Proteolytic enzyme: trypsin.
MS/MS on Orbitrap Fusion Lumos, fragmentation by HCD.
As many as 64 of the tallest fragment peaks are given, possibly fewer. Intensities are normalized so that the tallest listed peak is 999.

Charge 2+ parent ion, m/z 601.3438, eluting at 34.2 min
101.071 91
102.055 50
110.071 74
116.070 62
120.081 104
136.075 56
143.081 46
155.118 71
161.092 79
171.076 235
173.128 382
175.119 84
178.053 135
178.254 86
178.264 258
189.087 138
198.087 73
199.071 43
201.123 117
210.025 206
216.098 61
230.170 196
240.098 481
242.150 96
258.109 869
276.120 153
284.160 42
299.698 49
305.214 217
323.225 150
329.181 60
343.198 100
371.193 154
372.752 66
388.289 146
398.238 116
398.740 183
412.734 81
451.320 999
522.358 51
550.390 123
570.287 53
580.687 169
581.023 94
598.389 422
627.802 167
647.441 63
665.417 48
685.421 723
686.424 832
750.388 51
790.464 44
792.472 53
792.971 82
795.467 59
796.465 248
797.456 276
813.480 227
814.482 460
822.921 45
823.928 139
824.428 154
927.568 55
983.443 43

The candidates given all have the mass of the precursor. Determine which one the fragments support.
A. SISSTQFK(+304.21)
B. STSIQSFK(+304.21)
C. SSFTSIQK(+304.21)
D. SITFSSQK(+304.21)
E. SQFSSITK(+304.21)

B; STSIQSFK(+304.21). The number of matched b and y ions is 3 for A, 6 for B, 1 for C, 2 for D and 2 for E.

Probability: 99%
Labelled peaks:
101.07  imm(Q)
120.08  imm(F)
161.09  a2
171.08  b2-H2O
173.13  int. SI-CO
189.09  b2
198.09  int. QS-H2O
201.12  int. SI
216.10  int. QS
242.15  int. IQ
258.11  b3-H2O
276.12  b3
305.21  intact tag
329.18  int. SIQ
371.19  b4-H2O
398.24  y4-H2O++
451.32  y1
598.39  y2
685.42  y3
795.47  y4-H2O
813.48  y4